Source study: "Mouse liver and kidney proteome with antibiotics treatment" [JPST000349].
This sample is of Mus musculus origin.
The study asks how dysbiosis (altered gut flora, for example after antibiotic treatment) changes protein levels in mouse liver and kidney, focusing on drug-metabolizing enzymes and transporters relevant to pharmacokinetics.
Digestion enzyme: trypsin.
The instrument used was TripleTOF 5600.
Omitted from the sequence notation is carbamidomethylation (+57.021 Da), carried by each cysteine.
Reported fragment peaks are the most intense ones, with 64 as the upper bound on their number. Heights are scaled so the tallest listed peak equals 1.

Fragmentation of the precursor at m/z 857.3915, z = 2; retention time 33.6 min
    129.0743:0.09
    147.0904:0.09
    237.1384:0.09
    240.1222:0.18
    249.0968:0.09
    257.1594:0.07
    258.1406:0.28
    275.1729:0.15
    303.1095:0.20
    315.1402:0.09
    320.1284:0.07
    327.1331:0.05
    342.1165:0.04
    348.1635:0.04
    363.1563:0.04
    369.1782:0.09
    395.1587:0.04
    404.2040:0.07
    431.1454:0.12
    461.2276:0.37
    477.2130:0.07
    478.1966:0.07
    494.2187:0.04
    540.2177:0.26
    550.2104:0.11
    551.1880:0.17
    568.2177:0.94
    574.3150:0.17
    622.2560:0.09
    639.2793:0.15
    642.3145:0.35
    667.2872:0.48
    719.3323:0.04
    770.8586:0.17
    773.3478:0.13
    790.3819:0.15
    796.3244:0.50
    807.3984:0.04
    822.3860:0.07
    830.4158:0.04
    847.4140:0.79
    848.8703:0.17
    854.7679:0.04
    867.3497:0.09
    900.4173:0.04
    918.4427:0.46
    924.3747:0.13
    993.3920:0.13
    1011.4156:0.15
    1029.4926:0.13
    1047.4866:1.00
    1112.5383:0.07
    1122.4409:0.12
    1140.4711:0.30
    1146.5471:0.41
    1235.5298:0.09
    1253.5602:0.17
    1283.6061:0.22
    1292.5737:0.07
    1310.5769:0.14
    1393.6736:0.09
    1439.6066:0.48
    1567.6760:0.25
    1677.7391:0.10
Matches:
1) [Acetyl]-MEQHVEAGSELGEQK, 99%
Modifications: acetylation on the N-terminus | Formula: C70H112N20O28S | Theoretical neutral mass: 1712.7676 Da | Mass error: +0.5 ppm | Cleavages seen: 13 of 14 | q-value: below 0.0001
Labelled peaks: 1047.4866 -> y10; 568.2177 -> b4; 847.4140 -> y8; 796.3244 -> b6; 1439.6066 -> b13; 667.2872 -> b5; 918.4427 -> y9; 1146.5471 -> y11; 461.2276 -> y4; 642.3145 -> y12²⁺; 1140.4711 -> b10; 258.1406 -> y2-NH3; 540.2177 -> a4; 1567.6760 -> b14; 1283.6061 -> y12; 574.3150 -> y5; 551.1880 -> b4-NH3; 770.8586 -> y14²⁺; 1253.5602 -> b11; 848.8703 -> parent-NH3²⁺; 790.3819 -> y7; 275.1729 -> y2; 1011.4156 -> b9; 1310.5769 -> b12; 993.3920 -> b9-H2O; 1029.4926 -> y10-H2O; 924.3747 -> b8; 1122.4409 -> b10-H2O; 550.2104 -> b4-H2O; 867.3497 -> b7; 1235.5298 -> b11-H2O; 1393.6736 -> y13-H2O; 257.1594 -> y2-H2O; 404.2040 -> y3; 1292.5737 -> b12-H2O